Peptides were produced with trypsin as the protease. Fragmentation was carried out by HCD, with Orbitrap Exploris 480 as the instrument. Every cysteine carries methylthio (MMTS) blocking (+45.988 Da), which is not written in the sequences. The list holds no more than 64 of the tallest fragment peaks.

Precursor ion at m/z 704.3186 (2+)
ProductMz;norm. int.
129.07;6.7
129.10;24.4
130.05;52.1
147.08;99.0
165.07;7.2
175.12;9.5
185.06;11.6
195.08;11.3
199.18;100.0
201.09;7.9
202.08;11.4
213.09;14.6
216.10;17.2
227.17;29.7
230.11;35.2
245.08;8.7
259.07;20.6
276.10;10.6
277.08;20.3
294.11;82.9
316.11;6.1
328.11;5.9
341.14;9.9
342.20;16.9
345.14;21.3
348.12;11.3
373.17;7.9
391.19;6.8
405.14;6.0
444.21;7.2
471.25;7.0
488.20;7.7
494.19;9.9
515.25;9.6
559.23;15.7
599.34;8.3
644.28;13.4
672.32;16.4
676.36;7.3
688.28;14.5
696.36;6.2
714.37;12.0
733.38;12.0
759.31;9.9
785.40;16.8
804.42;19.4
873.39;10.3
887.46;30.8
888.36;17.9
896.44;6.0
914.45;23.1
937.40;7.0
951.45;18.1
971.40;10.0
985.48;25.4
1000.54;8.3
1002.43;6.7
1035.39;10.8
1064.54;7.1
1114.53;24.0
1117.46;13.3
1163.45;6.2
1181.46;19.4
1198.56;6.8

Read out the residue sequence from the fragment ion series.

In neutral form, the 2+ precursor at m/z 704.3186 has a mass of 1406.623 Da.

Series: y; read from: C-terminus; start: water plus a proton (19.018):
y1 147.08: +128.06 = Q
y2 294.11: +147.03 = M(+15.99)
y4 494.19: +200.08 = possibly A + E (order not shown)
y ion 937.40: +443.21 = a stretch that the mass alone does not identify
y ion 1181.46: +244.06 = possibly D + E (order not shown)
Subtracting the last y ion from MH+: 226.17 = perhaps L/I + L/I

b series read N-terminus first; origin at a proton (1.007):
b2 227.17: +226.16 = perhaps L/I + L/I
b3 342.20: +115.03 = D
b4 471.25: +129.05 = E
b5 599.34: +128.09 = K
b6 714.37: +115.03 = D
b7 785.40: +71.03 = A
b8 914.45: +129.05 = E
b9 985.48: +71.03 = A
b10 1114.53: +129.05 = E
From the last b ion to the whole peptide (MH+ - H2O): 275.09 = possibly M(+15.99) + Q (order not shown)

These steps get as far as (226.16 Da)DEKDAEAEM(ox)Q, leaving the gaps open.

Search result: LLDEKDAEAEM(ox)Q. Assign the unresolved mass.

226.16 = LL (calculated 226.168)
Whole peptide: calculated 1406.624 Da, measured 1406.623.

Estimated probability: 0.99
Annotated peaks: a2 at 199.18 | y1 at 147.08 | y2 at 294.11 | y1-NH3 at 130.05 | y2-CH4SO at 230.11 | b2 at 227.17 | b9 at 985.48 | b10 at 1114.53 | b8 at 914.45 | y2-NH3 at 277.08 | y10 at 1181.46 | b3 at 342.20 | b7 at 785.40 | parent-CH4SO(2+) at 672.32 | y5-CH4SO at 559.23 | y10-CH4SO at 1117.46 | b6 at 714.37 | int(AEM(ox)) at 348.12 | y2-H2O at 276.10 | y8-CH4SO at 873.39 | y4 at 494.19 | int(DE) at 245.08 | b5 at 599.34 | int(DEK) at 373.17 | int(AE) at 201.09 | int(DEKD) at 488.20 | int(EKDA) at 444.21 | y8 at 937.40 | b4 at 471.25 | y1-H2O at 129.07 | y9-CH4SO at 1002.43 | b6-H2O at 696.36 | y10-H2O at 1163.45 | int(DAE) at 316.11 | y3-H2O at 405.14 | b8-H2O at 896.44